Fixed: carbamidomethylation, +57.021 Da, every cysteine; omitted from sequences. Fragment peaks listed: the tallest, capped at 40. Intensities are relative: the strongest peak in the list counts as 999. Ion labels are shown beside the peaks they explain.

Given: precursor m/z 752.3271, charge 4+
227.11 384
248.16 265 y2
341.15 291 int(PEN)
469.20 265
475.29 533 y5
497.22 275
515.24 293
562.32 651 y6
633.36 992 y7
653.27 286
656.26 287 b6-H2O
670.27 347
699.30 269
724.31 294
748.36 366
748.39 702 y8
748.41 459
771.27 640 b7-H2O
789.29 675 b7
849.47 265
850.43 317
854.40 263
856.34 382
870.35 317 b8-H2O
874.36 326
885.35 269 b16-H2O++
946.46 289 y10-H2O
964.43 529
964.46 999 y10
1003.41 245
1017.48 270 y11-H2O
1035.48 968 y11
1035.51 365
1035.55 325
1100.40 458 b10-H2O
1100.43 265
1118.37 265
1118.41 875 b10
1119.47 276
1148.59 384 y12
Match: EDEKGDDVDDPENQNSALADTDASGGLTK [high]
Modified residues: none | Monoisotopic mass: 3005.2858 Da | Precursor mass error: -2.1 ppm | Share of listed intensity explained: 58% | Backbone bonds with an ion: 10 of 28 | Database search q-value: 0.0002 | Species: Homo sapiens

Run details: Source species: Homo sapiens. Proteins were digested with trypsin. Mass spectrometer used: TripleTOF 5600.